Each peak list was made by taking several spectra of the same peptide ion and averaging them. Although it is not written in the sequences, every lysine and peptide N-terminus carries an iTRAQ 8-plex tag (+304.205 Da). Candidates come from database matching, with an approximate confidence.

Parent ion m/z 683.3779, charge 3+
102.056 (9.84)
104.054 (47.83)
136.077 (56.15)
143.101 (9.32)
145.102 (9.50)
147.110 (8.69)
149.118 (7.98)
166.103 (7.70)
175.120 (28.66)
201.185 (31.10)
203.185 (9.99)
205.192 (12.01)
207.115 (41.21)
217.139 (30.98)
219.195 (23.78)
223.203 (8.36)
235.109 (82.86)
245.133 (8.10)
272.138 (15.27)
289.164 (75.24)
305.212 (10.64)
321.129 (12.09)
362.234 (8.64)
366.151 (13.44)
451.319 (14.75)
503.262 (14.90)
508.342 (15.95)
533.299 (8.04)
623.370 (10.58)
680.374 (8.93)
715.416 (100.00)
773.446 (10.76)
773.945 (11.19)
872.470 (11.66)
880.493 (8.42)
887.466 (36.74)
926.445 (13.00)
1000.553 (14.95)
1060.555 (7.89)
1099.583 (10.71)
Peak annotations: 175.120 y1 +R; 289.164 y2 +N; 503.262 y4 +VD; 1099.583 y10; 362.234 b1 +G; 533.299 b3 +GN; 680.374 b4 +F; 773.446 b12^2; 880.493 b14^2 +VD; 272.138 y2-17; 305.212 cleaved tag; 773.945 b12^2 isotope
Candidates, best first:
1. GGNFLRPTVLADVDNR, highly likely
Formula: C82[13C]7H146N27[15N]O27
Calculated monoisotopic mass: 2047.1117 Da
Cleavages seen: 7 of 15

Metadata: Sampled organism(s): Escherichia coli. Dissociation method: HCD.